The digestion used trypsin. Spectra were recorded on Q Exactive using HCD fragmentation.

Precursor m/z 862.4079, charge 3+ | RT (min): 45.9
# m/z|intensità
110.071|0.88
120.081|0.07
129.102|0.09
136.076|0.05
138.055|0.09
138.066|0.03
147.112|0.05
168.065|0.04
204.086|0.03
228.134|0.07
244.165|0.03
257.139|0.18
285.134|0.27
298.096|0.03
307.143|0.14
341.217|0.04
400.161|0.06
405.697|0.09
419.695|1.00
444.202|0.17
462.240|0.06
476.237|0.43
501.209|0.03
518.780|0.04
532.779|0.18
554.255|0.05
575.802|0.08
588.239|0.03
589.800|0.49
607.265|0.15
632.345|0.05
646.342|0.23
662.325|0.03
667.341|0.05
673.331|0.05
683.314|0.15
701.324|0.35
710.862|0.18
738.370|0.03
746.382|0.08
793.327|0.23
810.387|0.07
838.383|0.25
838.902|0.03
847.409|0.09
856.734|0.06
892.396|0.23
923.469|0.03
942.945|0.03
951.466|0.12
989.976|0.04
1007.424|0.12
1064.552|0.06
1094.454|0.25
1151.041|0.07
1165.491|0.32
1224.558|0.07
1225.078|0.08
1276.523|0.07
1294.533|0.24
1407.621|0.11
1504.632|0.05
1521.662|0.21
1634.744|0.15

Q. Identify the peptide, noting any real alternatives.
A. HFDTSLHILNLEASDVGEYHC[Carbamidomethyl]K
Confidence: firm

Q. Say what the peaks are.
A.
- 147.112: y1 +K
- 307.143: y2 +C[Carbamidomethyl]
- 444.202: y3 +H
- 607.265: y4 +Y
- 793.327: y6 +GE
- 892.396: y7 +V
- 1007.424: y8 +D
- 1094.454: y9 +S
- 1165.491: y10 +A
- 1294.533: y11 +E
- 1407.621: y12 +L
- 1521.662: y13 +N
- 1634.744: y14 +L
- 942.945: y16^2 +HI
- 1151.041: y20^2
- 285.134: b2 +HF
- 400.161: b3 +D
- 501.209: b4 +T
- 588.239: b5 +S
- 701.324: b6 +L
- 838.383: b7 +H
- 419.695: b7^2
- 951.466: b8 +I
- 476.237: b8^2
- 1064.552: b9 +L
- 532.779: b9^2
- 589.800: b10^2 +N
- 646.342: b11^2 +L
- 710.862: b12^2 +E
- 746.382: b13^2 +A
- 847.409: b15^2 +SD
- 989.976: b18^2 +VGE
- 129.102: y1-H2O
- 1276.523: y11-H2O
- 1504.632: y13-NH3
- 683.314: b6-H2O
- 838.902: b15-NH3^2
- 257.139: a2
- 673.331: a6
- 810.387: a7
- 923.469: a8
- 856.734: parent-NH3^3
- 228.134: LN internal
- 298.096: HC[Carbamidomethyl] internal
- 341.217: ILN internal
- 110.071: imm H
- 120.081: imm F
- 136.076: imm Y